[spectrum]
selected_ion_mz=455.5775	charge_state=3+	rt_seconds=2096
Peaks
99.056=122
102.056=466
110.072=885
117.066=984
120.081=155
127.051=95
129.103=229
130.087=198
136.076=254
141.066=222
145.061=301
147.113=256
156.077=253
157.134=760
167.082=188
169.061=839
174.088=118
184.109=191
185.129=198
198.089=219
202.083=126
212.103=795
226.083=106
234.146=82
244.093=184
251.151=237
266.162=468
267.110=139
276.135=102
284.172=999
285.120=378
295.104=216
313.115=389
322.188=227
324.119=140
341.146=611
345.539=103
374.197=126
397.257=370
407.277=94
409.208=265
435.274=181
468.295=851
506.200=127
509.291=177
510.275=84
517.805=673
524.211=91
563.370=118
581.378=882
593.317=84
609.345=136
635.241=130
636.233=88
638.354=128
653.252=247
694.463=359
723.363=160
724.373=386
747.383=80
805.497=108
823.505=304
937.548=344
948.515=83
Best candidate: EGGSPNELLALHK (0.99)
Mods: none; Formula: C59H97N17O20; Precursor error: +0.8 ppm; Explained intensity: 75%; Bond coverage: 10 of 12; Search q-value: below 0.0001; Observed mass: 1363.711 Da; Order taken from the database: E1-G3
Identified fragments:
| m/z | ion |
|---|---|
| 147.113 | y1 |
| 284.172 | y2 |
| 397.257 | y3 |
| 468.295 | y4 |
| 581.378 | y5 |
| 694.463 | y6 |
| 823.505 | y7 |
| 937.548 | y8 |
| 517.805 | y9^2 |
| 244.093 | b3 |
| 129.103 | y1-H2O |
| 130.087 | y1-NH3 |
| 266.162 | y2-H2O |
| 805.497 | y7-H2O |
| 509.291 | y9-NH3^2 |
| 169.061 | b2-H2O |
| 226.083 | b3-H2O |
| 313.115 | b4-H2O |
| 524.211 | b6-H2O |
| 653.252 | b7-H2O |
| 102.056 | a1 |
| 117.066 | int(GS-CO) |
| 127.051 | int(GS-H2O) |
| 145.061 | int(GS) |
| 157.134 | int(LA-CO) |
| 184.109 | int(PN-CO) |
| 185.129 | int(LA) |
| 202.083 | int(GGS) |
| 212.103 | int(PN) |
| 251.151 | int(LH) |
| 322.188 | int(ALH) |
| 341.146 | int(PNE) |
| 435.274 | int(LALH) |
| 638.354 | int(PNELLA) |
| 110.072 | H immonium |

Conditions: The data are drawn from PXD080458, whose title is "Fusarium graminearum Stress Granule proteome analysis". The biological source of the sample is Fusarium graminearum. Sample conditions: extract: stress granule-enriched fraction. The proteins had been digested by trypsin. The experiment used Q Exactive as its mass spectrometer.